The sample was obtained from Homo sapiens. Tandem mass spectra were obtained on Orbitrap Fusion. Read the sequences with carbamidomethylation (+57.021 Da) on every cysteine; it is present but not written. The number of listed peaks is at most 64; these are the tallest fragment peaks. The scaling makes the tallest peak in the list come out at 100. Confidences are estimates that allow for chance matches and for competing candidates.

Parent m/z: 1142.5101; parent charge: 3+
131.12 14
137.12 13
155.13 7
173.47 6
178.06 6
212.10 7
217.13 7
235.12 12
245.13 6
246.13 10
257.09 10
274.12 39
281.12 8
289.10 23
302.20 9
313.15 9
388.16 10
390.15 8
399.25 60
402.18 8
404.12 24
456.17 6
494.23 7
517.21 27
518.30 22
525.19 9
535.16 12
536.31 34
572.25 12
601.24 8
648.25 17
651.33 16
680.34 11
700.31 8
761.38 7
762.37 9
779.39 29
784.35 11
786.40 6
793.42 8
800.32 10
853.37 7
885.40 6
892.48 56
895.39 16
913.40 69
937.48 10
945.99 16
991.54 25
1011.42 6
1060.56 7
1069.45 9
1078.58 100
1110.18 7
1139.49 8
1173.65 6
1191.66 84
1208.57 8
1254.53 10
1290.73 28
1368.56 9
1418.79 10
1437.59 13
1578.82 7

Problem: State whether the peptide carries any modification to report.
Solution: Yes, the following: a heavy SILAC label on K6, phosphorylation on S12 and a heavy SILAC label on K28.

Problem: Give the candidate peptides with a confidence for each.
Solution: ICQDMK[+8.0142]EPEDNS[+79.9663]PNTCQVISVIQDHPFK[+8.0142]
P(correct): 99%
Competing matches: none found

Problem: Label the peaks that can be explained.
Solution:
- y1, 155.13
- y2, 302.20
- y3, 399.25
- y4, 536.31
- y5, 651.33
- y6, 779.39
- y7, 892.48
- y8, 991.54
- y9, 1078.58
- y10, 1191.66
- y11, 1290.73
- y12, 1418.79
- y13, 1578.82
- y16++, 945.99
- b2, 274.12
- b3, 402.18
- b4, 517.21
- b5, 648.25
- b6, 784.35
- b7, 913.40
- b9, 1139.49
- b10, 1254.53
- b11, 1368.56
- y1-H2O, 137.12
- y4-H2O, 518.30
- y6-H2O, 761.38
- y6-NH3, 762.37
- y9-H2O, 1060.56
- y10-H2O, 1173.65
- y16-NH3++, 937.48
- b7-H2O, 895.39
- b12-H3PO4, 1437.59
- a2, 246.13
- a7, 885.40
- internal PN, 212.10
- internal PF-CO, 217.13
- internal HP, 235.12
- internal PF, 245.13
- internal CQ, 289.10
- internal PNT, 313.15
- internal CQV, 388.16
- internal TCQ, 390.15
- internal CQD, 404.12
- internal PEDN, 456.17
- internal IQDH, 494.23
- internal CQDM, 535.16
- internal PNTCQ, 601.24
- internal PNTCQV, 700.31

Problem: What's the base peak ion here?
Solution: mz=1078.58; ion=y9; description=the last 9 residues (SVIQDHPFK), charge 1+

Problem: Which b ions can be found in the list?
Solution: b2, b3, b4, b5, b6, b7, b9, b10 and b11.